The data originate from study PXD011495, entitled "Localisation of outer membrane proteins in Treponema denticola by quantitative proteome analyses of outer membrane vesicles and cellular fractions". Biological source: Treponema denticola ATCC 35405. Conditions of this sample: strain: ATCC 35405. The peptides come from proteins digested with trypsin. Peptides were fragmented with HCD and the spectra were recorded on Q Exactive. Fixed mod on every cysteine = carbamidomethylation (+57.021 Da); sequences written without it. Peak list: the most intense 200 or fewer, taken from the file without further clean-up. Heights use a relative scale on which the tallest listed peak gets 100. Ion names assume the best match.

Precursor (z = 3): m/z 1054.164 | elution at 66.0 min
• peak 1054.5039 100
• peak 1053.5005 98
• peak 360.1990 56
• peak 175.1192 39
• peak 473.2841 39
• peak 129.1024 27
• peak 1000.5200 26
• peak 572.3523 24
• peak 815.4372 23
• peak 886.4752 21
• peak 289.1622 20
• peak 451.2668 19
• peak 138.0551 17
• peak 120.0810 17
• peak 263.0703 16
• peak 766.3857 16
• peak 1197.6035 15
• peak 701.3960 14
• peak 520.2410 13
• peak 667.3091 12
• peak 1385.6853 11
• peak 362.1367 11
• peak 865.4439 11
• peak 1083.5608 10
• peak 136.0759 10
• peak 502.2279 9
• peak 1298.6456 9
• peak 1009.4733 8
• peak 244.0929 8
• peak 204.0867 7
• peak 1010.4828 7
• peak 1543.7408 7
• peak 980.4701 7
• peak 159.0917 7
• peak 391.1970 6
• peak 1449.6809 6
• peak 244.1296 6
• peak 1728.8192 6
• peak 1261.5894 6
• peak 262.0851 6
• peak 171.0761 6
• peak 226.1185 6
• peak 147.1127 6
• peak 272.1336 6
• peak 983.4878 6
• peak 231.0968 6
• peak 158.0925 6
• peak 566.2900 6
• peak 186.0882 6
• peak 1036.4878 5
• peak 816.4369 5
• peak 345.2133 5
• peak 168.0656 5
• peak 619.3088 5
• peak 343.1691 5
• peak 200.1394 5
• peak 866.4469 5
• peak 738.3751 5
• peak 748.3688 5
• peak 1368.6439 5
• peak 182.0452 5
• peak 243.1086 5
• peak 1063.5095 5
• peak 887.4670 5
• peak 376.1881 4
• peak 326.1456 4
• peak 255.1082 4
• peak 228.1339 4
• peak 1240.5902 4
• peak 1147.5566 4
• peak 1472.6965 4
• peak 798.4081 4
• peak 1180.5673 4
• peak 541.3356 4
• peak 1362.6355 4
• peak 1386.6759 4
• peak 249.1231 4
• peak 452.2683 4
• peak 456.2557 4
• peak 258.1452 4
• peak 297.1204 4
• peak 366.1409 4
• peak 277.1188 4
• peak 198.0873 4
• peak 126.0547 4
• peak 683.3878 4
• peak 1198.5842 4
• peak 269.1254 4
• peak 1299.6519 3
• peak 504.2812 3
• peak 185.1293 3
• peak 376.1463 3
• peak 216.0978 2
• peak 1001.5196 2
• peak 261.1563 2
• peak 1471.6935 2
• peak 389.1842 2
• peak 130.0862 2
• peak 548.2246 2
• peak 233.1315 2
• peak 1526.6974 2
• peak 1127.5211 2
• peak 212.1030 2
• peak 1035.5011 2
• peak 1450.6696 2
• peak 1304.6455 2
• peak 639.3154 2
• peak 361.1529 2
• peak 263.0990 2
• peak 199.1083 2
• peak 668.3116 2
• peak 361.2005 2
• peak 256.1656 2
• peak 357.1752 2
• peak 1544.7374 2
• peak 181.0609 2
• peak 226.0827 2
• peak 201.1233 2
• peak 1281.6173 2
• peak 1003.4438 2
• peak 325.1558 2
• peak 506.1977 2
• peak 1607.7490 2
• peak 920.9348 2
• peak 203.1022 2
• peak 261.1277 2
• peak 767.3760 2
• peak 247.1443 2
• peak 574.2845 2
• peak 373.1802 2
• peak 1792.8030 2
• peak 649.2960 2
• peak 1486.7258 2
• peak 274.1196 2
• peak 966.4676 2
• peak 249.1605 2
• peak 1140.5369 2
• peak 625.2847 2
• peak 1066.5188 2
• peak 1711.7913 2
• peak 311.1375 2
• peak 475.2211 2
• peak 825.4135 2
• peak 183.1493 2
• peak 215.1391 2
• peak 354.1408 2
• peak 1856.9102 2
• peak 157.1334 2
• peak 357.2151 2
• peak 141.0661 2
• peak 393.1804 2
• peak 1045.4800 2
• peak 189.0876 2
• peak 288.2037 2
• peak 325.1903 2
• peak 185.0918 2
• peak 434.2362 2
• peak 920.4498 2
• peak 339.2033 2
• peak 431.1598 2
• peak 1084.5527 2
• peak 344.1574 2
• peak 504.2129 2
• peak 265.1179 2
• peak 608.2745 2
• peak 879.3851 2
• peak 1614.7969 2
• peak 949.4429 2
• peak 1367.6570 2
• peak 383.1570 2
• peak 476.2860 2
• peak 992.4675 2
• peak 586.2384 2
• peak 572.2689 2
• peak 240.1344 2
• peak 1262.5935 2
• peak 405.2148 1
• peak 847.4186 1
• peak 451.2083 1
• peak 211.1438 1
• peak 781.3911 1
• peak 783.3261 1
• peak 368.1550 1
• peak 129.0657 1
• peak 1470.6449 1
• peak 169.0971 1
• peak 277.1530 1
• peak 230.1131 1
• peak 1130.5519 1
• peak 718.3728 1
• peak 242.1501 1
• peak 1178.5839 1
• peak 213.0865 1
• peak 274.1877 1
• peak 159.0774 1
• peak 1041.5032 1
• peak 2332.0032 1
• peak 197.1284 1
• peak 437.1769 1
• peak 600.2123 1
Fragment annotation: 175.1192 y1 +R, 289.1622 y2 +N, 360.1990 y3 +A, 473.2841 y4 +I, 572.3523 y5 +V, 701.3960 y6 +E, 815.4372 y7 +N, 886.4752 y8 +A, 1000.5200 y9 +N, 1147.5566 y10 +M(ox), 574.2845 y10^2, 1261.5894 y11 +N, 1362.6355 y12 +T, 1449.6809 y13 +S, 1607.7490 y15 +GT, 1792.8030 y18 +GGA, 263.0990 b2 +FD, 391.1970 b3 +K, 520.2410 b4 +E, 667.3091 b5 +F, 766.3857 b6 +V, 865.4439 b7 +V, 980.4701 b8 +D, 1127.5211 b9 +M(ox), 1240.5902 b10 +I, 1368.6439 b11 +Q, 1711.7913 b16, 158.0925 y1-NH3, 272.1336 y2-NH3, 343.1691 y3-NH3, 456.2557 y4-NH3, 683.3878 y6-H2O, 798.4081 y7-NH3, 983.4878 y9-NH3, 1083.5608 y10-CH4SO, 1197.6035 y11-CH4SO, 1298.6456 y12-CH4SO, 1385.6853 y13-CH4SO, 1486.7258 y14-CH4SO, 1543.7408 y15-CH4SO, 1728.8192 y18-CH4SO, 502.2279 b4-H2O, 649.2960 b5-H2O, 325.1558 b5-H2O^2, 748.3688 b6-H2O, 1063.5095 b9-CH4SO, 1304.6455 b11-CH4SO, 639.3154 a5, 129.0657 int(GA), 141.0661 int(GT-H2O), 157.1334 int(IA-CO), 159.0774 int(GT), 171.0761 int(TS-H2O), 185.1293 int(IA), 186.0882 int(QG), 189.0876 int(TS), 198.0873 int(TN-H2O), 212.1030 int(AGT-H2O), 216.0978 int(TN), 226.0827 int(NE-H2O), 230.1131 int(AGT), 233.1315 int(M(ox)I-CO), 240.1344 int(KE-H2O), 242.1501 int(IQ), 243.1086 int(QGG), 244.0929 int(NE), 244.1296 int(DK), 247.1443 int(FV), 249.1231 int(EF-CO), 258.1452 int(KE), 261.1277 int(M(ox)I), 262.0851 int(NM(ox)), 263.0703 int(DM(ox)), 277.1188 int(EF), 362.1367 int(VDM(ox)), 376.1881 int(EFV), 389.1842 int(M(ox)IQ), 405.2148 int(KEF), 475.2211 int(VDM(ox)I), 504.2129 int(DM(ox)IQ), 504.2812 int(KEFV), 120.0810 immonium F, 361.2005 y3 13C, 668.3116 b5 13C, 816.4369 y7 13C, 866.4469 b7 13C, 1001.5196 y9 13C, 1262.5935 y11 13C, 1299.6519 y12-CH4SO 13C, 1544.7374 y15-CH4SO 13C
Proposed peptide: FDKEFVVDM(ox)IQGGAGTSTNM(ox)NANEVIANR [99%]
PTMs: oxidation on M9 and oxidation on M20 | Chemical formula: C132H210N38O48S2 | Calculated monoisotopic mass: 3159.4601 Da | Backbone bonds with an ion: 24 of 28 | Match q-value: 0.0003 | Source protein: Aspartate ammonia-lyase, putative (TDE_1993, Q73L72) | Location: 84-112 | Species: Treponema denticola | Measured neutral mass: 3159.470 Da | Order taken from the database: F1-D2, G12-A14, G15-T16